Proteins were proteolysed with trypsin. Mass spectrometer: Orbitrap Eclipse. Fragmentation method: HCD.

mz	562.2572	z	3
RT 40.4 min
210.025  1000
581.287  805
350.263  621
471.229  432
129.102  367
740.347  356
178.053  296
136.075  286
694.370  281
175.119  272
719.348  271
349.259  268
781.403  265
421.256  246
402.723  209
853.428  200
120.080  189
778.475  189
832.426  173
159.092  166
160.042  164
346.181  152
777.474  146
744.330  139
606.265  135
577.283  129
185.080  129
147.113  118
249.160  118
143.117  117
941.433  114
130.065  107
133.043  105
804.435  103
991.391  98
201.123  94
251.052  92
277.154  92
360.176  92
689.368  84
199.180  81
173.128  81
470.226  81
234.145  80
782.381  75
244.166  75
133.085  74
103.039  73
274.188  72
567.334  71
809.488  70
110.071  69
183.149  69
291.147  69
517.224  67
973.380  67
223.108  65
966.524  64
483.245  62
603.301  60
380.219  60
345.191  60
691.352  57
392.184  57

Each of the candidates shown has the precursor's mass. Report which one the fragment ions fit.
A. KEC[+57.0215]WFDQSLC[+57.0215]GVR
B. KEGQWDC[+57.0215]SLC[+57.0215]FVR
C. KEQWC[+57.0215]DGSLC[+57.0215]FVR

B; KEGQWDC[+57.0215]SLC[+57.0215]FVR. Matched b and y ions: 4 for A, 10 for B and 8 for C.

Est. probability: 99%
Interpreted peaks: 175.119 (y1), 274.188 (y2), 421.256 (y3), 581.287 (y4), 291.147 (y4^2), 694.370 (y5), 781.403 (y6), 941.433 (y7), 744.330 (b6), 991.391 (b8), 973.380 (b8-H2O), 120.080 (imm(F)), 133.043 (imm(C(cam))), 159.092 (imm(W))